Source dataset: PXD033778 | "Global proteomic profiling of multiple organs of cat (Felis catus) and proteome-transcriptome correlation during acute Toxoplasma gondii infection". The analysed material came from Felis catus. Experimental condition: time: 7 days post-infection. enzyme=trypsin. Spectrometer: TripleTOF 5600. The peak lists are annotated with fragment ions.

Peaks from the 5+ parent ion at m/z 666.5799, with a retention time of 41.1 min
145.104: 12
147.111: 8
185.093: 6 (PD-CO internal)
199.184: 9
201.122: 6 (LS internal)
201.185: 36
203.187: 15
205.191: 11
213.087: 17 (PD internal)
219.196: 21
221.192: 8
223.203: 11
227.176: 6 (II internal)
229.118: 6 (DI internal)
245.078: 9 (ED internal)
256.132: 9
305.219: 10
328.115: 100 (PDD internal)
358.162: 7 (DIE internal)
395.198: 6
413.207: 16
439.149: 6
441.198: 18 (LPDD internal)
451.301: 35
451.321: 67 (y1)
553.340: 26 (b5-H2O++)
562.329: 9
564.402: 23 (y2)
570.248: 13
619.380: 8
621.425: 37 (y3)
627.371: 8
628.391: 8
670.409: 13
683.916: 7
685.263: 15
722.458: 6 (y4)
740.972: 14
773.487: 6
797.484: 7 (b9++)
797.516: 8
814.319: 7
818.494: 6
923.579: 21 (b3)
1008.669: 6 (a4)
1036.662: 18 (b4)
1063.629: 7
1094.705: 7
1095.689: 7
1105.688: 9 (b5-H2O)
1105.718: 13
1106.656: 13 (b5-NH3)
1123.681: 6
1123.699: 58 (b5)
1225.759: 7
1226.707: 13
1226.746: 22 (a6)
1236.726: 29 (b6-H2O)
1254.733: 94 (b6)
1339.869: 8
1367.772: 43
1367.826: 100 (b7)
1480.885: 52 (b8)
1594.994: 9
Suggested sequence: [iTRAQ8plex]-GK[iTRAQ8plex]ELSMIILLPDDIEDESTGLK[iTRAQ8plex]
Confidence: near certain
Alternatives: nothing close
Modifications: an iTRAQ 8-plex tag on the N-terminus, an iTRAQ 8-plex tag on K2 and an iTRAQ 8-plex tag on K22; Formula: C126[13C]21H250N33[15N]3O47S; Share of listed intensity explained: 63%; Bonds covered: 11 of 21; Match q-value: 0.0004; Taxon: Felis catus